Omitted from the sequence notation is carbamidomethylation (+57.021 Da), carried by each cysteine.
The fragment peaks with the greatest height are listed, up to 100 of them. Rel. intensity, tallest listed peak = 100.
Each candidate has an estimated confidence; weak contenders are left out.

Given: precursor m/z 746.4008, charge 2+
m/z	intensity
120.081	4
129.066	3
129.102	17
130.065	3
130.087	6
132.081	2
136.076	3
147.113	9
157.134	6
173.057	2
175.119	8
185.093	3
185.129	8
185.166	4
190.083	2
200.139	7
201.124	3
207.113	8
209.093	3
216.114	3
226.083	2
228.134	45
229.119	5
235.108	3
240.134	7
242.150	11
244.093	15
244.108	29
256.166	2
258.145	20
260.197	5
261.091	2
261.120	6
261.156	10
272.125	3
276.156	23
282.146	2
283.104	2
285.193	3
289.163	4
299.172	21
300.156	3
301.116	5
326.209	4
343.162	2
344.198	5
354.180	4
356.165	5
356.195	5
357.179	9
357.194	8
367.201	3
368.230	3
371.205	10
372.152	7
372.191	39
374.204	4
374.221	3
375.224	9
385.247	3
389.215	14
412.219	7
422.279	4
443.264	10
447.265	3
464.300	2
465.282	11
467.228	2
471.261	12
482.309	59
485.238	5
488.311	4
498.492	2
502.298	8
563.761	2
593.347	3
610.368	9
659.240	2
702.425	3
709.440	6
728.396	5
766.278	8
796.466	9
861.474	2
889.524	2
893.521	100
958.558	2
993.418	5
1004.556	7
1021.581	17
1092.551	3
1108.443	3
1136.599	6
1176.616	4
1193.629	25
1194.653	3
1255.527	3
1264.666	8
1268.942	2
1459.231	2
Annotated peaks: y8 893.52; y4 482.31; b2 228.13; y11 1193.63; b3 299.17; y9 1021.58; internal DQ 244.09; y4-NH3 465.28; internal LAG 242.15; y5 610.37; internal LAGD 357.18; y7 796.47; y1 175.12; internal LA 185.13; y12 1264.67; y9-NH3 1004.56; internal QPSV 412.22; internal AGDQ 372.15; a2 200.14; internal LA-CO 157.13; y10 1136.60; y6 709.44; b4 356.20; internal GDQ 301.12; internal PS 185.09; internal AG 129.07; y3-NH3 368.23; y5-NH3 593.35; y8 2+ 447.27; internal GD 173.06; y4-H2O 464.30
Possible identities:
  (carb)-ALAGDQPSVQPPLR - 99%
Modifications: carbamylation on the N-terminus | Chemical formula: C64H106N20O21 | Calculated monoisotopic mass: 1490.7841 Da | Mass error: +1.9 ppm | Bonds covered: 10 of 13 | Protein: Filamin-A (FLNA, P21333) | Protein positions: 1740-1753 | Organism: Homo sapiens

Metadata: In terms of species, the sample is from Homo sapiens. Experimental condition: clinical group: histologically normal; time: adult; material: monocytes; extract: basic reversed-phase peptide fractionation; method: basic reversed-phase fractionation, LTQ Orbitrap Elite; fraction: 06. Acquired with HCD fragmentation.